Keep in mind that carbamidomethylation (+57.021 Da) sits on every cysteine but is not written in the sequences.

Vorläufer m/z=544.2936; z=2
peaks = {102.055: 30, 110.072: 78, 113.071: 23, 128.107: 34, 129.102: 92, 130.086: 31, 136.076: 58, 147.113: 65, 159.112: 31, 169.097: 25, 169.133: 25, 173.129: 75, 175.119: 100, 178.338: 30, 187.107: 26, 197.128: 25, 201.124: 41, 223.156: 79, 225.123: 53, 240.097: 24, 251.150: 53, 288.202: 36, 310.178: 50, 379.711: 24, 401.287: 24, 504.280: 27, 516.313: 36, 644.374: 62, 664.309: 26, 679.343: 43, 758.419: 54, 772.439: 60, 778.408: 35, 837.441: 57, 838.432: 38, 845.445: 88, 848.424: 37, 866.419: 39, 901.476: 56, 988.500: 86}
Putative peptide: VSEQQDIIR, 90%
Chemical formula: C45H78N14O17; Monoisotopic mass: 1086.5669 Da; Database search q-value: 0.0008; From protein: DUF2802 domain-containing protein (VC_2058, Q9KQE2); Residues: 81-89
Annotation: {"102.055": "imm(E)", "159.112": "a2", "169.097": "b2-18", "175.119": "y1", "187.107": "b2", "288.202": "y2", "401.287": "y3", "516.313": "y4", "644.374": "y5", "772.439": "y6", "901.476": "y7", "988.500": "y8"}

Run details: Sample origin: Vibrio cholerae O1 biovar El Tor str. N16961. Sample conditions: strain: N16961; material: membrane fraction; fraction: gel band 10. The proteins underwent trypsin digestion. The mass spectrometer was Orbitrap Fusion Lumos.